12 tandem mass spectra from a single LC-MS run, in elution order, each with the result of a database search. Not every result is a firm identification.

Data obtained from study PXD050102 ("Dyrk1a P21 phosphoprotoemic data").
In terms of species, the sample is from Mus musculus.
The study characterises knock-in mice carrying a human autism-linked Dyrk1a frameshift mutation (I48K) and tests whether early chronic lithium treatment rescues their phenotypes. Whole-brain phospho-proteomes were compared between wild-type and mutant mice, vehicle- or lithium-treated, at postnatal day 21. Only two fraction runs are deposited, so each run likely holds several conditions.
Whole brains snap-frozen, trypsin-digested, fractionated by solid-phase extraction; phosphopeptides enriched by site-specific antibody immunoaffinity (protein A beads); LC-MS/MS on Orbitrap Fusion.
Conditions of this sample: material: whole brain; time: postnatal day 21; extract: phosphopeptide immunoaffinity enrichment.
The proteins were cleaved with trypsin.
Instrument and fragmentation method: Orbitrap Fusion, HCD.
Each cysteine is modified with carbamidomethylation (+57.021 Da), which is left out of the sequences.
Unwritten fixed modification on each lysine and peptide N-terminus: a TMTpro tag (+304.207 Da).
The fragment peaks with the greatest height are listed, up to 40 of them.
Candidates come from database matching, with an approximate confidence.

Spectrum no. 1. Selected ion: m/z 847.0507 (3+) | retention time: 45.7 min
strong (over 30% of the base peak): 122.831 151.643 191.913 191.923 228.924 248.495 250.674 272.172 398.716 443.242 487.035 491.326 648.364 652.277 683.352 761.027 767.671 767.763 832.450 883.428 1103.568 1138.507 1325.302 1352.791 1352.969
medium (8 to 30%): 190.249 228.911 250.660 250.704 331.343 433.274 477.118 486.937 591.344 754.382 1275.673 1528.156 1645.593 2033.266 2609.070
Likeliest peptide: GAASGPSAAEEAGS(ph)EEAGPAGEPR
Match probability: 0.90
Chemical formula: C94[13C]7H161N28[15N]2O44P
Calculated monoisotopic mass: 2538.1196 Da
Explained intensity: 27%
Fragment annotation:
y2	272.172
y7	683.352
y8	754.382
y9	883.428
b2	433.274
b4	591.344
b5	648.364
b7	832.450
b10	1103.568
y12-H3PO4	1138.507

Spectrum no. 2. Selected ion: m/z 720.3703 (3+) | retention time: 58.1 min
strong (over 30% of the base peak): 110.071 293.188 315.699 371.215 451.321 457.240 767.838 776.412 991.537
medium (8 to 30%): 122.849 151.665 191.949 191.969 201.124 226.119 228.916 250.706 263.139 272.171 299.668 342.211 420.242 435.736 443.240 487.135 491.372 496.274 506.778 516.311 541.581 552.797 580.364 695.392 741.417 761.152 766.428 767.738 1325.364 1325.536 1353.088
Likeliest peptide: AAS(ph)PQEVTPQADEK
Match probability: 0.99
Chemical formula: C77[13C]14H150N19[15N]4O34P
Calculated monoisotopic mass: 2158.0804 Da
Explained intensity: 20%
Fragment annotation:
y1	451.321
y2	580.364
y3	695.392
y4	766.428
y6	991.537
y6^2	496.274
b3-H3PO4	516.311
b5-H3PO4	741.417

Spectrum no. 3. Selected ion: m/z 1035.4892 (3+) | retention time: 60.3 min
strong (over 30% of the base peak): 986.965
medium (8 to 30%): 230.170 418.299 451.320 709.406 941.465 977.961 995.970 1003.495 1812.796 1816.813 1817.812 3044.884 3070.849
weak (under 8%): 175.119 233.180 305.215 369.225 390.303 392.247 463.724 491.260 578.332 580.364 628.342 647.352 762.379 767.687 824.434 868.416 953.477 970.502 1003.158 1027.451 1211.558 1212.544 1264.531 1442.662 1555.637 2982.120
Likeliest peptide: SRS(ph)QT(ph)PLSTAAVSSQDTASHGAPLDR
Match probability: 0.30
Fragment annotation:
y1	175.119
y6	628.342
b1	392.247
b5-H3PO4^2	463.724
cleaved tag	305.215

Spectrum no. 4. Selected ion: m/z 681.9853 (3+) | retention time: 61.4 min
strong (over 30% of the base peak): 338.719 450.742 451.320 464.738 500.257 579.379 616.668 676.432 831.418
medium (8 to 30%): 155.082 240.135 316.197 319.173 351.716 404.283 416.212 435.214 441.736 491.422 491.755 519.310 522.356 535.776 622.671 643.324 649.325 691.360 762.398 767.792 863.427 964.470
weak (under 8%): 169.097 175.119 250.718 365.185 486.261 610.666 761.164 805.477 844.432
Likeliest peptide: S(ph)RTAS(ph)LTSAASIDGSR
Match probability: 0.45
Could also be: SRT(ph)AS(ph)LTSAASIDGSR, 0.40
Too few site-determining ions to place the modification firmly.
Fragment annotation, assuming the first:
y1	175.119
y3	319.173
y9	863.427
y10	964.470
b3^2	365.185
b3-H3PO4^2	316.197
b4-H3PO4^2	351.716
b5-H3PO4^2	435.214
b6-H3PO4^2	491.755
p-H3PO4^3	649.325

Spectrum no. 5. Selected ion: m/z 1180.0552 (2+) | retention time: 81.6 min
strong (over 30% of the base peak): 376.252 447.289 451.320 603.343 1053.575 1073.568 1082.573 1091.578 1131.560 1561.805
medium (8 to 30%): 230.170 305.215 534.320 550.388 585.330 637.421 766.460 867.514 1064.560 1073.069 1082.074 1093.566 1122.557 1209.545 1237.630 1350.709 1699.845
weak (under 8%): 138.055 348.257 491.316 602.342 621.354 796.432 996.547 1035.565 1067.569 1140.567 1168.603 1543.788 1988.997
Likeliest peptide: AASS(ph)PNLS(ph)NGETESVK
Match probability: 0.98
Chemical formula: C80[13C]14H159N21[15N]4O40P2
Calculated monoisotopic mass: 2358.1002 Da
Explained intensity: 43%
Fragment annotation:
y1	451.320
y2	550.388
y3	637.421
y4	766.460
y5	867.514
y6	996.547
y7	1053.575
b1	376.252
b2	447.289
b3	534.320
y7-H2O	1035.565
b4-H3PO4	603.343
a1	348.257
cleaved tag	305.215

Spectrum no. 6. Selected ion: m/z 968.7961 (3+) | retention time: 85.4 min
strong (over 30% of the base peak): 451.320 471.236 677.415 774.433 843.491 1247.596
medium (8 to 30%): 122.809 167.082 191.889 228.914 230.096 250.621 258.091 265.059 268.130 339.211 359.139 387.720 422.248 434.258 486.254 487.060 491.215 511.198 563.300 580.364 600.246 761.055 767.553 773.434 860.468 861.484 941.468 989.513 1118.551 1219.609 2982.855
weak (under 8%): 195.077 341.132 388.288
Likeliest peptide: EEPLSEEEPCTSTAVPS(ph)PEK
Match probability: 0.99
Chemical formula: C108[13C]14H197N24[15N]4O48PS
Calculated monoisotopic mass: 2903.3644 Da
Explained intensity: 61%
Fragment annotation:
y1	451.320
y2	580.364
y3	677.415
y3^2	339.211
y5	941.468
y5^2	471.236
b1	434.258
b2	563.300
b4	773.434
b5	860.468
b6	989.513
b7	1118.551
b8	1247.596
y5-H3PO4	843.491
y5-H3PO4^2	422.248
a8	1219.609
internal-PC-CO	230.096
internal-PC	258.091
internal-PS(ph)	265.059
internal-PCT	359.139

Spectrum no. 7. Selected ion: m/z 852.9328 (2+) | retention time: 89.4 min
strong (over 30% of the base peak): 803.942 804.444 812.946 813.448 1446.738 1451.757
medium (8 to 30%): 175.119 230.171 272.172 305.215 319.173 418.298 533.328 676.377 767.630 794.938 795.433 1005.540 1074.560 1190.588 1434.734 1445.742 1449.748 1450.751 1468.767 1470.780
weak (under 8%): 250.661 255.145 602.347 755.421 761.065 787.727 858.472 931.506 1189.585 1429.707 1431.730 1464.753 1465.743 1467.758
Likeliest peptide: IDS(ph)TEVIYQPR
Match probability: 0.98
Chemical formula: C66[13C]7H119N16[15N]2O26P
Calculated monoisotopic mass: 1703.8456 Da
Explained intensity: 46%
Fragment annotation:
y1	175.119
y2	272.172
y5	676.377
y8	1005.540
b1	418.298
b2	533.328
y2-NH3	255.145
y9-H3PO4	1074.560
y10-H3PO4	1189.585
b3-H3PO4	602.347
b6-H3PO4	931.506
p-H3PO4^2	803.942
cleaved tag	305.215
p-H3PO4^2+i	804.444
y10-H3PO4+i	1190.588

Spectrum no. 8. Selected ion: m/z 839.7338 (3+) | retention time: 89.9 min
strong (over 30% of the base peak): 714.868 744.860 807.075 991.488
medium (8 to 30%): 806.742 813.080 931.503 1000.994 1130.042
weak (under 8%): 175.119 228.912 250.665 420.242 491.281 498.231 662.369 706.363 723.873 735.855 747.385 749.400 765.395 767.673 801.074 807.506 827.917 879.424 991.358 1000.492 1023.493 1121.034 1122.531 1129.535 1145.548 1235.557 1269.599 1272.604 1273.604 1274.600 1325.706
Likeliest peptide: DLESLS(ph)PREDPEMSTALSR
Match probability: 0.90
Chemical formula: C95[13C]7H171N26[15N]2O41PS
Calculated monoisotopic mass: 2516.1790 Da
Explained intensity: 74%
Fragment annotation:
y1	175.119
y7	765.395
y9	991.488
y11	1235.557
y13^2	744.860
b1	420.242
b3	662.369
b4	749.400
y7-H2O	747.385
y13-H2O^2	735.855
y16-H3PO4^2	879.424
y18-H3PO4^2	1000.492
b6-H3PO4	931.503
b10-H3PO4^2	714.868
b12-H3PO4^2	827.917
p-H3PO4^3	807.075
internal-PRED	498.231
y18-H3PO4^2+i	1000.994

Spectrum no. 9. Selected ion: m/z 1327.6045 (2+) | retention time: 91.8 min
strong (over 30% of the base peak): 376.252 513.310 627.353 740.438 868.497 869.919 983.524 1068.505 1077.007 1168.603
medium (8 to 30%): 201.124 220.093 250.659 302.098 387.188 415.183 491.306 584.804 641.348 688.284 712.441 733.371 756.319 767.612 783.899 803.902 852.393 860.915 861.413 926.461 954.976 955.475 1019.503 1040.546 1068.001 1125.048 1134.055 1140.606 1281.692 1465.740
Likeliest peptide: AHNLQDGQLS(ph)DTGDLGEDIASN
Match probability: 0.95
Chemical formula: C99[13C]7H170N29[15N]2O46P
Calculated monoisotopic mass: 2653.1829 Da
Explained intensity: 79%
Fragment annotation:
y2	220.093
b1	376.252
b2	513.310
b3	627.353
b4	740.438
b5	868.497
b6	983.524
b7	1040.546
b8	1168.603
b9	1281.692
y4-NH3	387.188
y7-NH3	688.284
b11-H3PO4	1465.740
b11-H3PO4^2	733.371
b12-H3PO4^2	783.899
b13-H2O^2	852.393
b14-H3PO4^2	869.919
b15-H3PO4^2	926.461
b16-H3PO4^2	954.976
b17-H3PO4^2	1019.503
b18-H3PO4^2	1077.007
a4	712.441
a8	1140.606
internal-GED	302.098
internal-DLGE	415.183
b16-H3PO4^2+i	955.475

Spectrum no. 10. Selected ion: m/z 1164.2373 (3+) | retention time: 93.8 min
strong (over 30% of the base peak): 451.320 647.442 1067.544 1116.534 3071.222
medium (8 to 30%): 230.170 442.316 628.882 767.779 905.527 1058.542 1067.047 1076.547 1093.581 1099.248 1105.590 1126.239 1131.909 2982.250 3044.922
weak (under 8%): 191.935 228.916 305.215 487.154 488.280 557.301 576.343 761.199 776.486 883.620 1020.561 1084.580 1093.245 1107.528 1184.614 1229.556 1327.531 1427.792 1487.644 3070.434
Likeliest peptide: RDS(ph)LTS(ph)PEDELGAEVGDEAGDKK
Match probability: 0.35
Could also be: RDSLT(ph)S(ph)PEDELGAEVGDEAGDKK, 0.20; RDS(ph)LT(ph)SPEDELGAEVGDEAGDKK, 0.05
Too few site-determining ions to place the modification firmly.
Fragment annotation, assuming the first:
y1	451.320
y2	883.620
y2^2	442.316
y8	1427.792
b2	576.343
cleaved tag	305.215

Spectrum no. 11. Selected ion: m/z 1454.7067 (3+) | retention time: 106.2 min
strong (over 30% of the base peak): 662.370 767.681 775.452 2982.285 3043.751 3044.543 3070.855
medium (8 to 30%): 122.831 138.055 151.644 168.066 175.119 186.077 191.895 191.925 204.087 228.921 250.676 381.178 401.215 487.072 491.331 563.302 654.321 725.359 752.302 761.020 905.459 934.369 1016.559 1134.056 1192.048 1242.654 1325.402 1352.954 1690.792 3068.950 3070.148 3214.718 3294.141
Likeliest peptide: EEVIPGSPEPCPGQQAPGPEPSQPAQELTVQAPSS(ph)PER
Match probability: 0.50
Could also be: EEVIPGSPEPCPGQQAPGPEPSQPAQELTVQAPS(ph)SPER, 0.10
Too few site-determining ions to place the modification firmly.
Fragment annotation, assuming the first:
y1	175.119
y3	401.215
y6	752.302
b2	563.302
b3	662.370
b4	775.452
b7	1016.559
b9	1242.654
y6-H3PO4	654.321
y7-H3PO4	725.359
y8-NH3	934.369
internal-PGPE	381.178

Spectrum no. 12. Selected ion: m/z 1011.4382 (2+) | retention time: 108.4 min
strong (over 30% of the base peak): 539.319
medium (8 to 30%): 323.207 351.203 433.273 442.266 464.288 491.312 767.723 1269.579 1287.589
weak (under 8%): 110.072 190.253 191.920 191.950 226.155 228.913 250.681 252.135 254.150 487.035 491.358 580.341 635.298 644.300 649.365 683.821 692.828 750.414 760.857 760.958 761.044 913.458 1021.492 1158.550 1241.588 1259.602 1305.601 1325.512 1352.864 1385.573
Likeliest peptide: QFS(ph)TSS(ph)DHEPPGVLG
Match probability: 0.45
Could also be: QFS(ph)TS(ph)SDHEPPGVLG, 0.25; QFST(ph)SS(ph)DHEPPGVLG, 0.05; QFSTS(ph)S(ph)DHEPPGVLG, 0.05
Too few site-determining ions to place the modification firmly.
Fragment annotation, assuming the first:
y5	442.266
y6	539.319
b1	433.273
b2	580.341
b3-H3PO4	649.365
b4-H3PO4	750.414
b9-H3PO4	1385.573
internal-PPG	252.135
internal-PGV	254.150
internal-PPGV	351.203
internal-PPGVL	464.288
immonium H	110.072